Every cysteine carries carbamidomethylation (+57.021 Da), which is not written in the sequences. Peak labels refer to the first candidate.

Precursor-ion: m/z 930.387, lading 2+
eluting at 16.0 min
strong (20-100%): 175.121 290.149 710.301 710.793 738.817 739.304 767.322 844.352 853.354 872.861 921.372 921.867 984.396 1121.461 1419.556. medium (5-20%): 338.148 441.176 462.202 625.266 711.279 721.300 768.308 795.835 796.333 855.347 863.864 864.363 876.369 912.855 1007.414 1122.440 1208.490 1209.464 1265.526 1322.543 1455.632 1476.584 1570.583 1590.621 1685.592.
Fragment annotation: 175.121 (y(1) +R), 290.149 (y(2) +D), 462.202 (y(4) +GD), 625.266 (y(5) +Y), 796.333 (y(7) +GN), 853.354 (y(8) +G), 984.396 (y(9) +M), 1208.490 (y(11) +SH), 1265.526 (y(12) +G), 1322.543 (y(13) +G), 1419.556 (y(14) +P), 710.301 (y(14)^2+), 1476.584 (y(15) +G), 738.817 (y(15)^2+), 767.322 (y(16)^2+ +G), 1590.621 (y(17) +G), 795.835 (y(17)^2+), 844.352 (y(18)^2+ +P), 872.861 (y(19)^2+ +G), 441.176 (b(6)), 739.304 (b(10)), 876.369 (b(11) +H), 1007.414 (b(12) +M), 1121.461 (b(14) +GG), 1570.583 (b(18)), 863.864 (y(19)-H2O^2+), 864.363 (y(19)-NH3^2+), 721.300 (b(10)-H2O), 921.372 (prec-H2O^2+), 921.867 (prec-NH3^2+)
Candidate peptides:
* DGPGGGPGGSHMGGNYGDDR	0.99
PTMs: none
Molecular formula: C73H106N26O30S
Explained intensity: 88%
Cleavages seen: 18 of 19
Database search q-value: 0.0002
Specificity: one end was not made by the enzyme
Residues whose order the peaks leave open: G17-D18

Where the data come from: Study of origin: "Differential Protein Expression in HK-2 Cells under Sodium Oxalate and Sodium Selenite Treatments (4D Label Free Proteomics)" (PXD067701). The origin of the sample is Homo sapiens. Human proximal tubular HK-2 cells were exposed to sodium oxalate (with sodium selenite also studied) to investigate oxalate-induced injury and ferroptosis by label-free proteomics. These runs hold untreated HK-2 cells and sodium oxalate-treated cells, three replicates each. Experimental condition: strain: HK-2; material: cells. The peptides result from digestion with trypsin. Note that the data were acquired on Q Exactive with HCD fragmentation.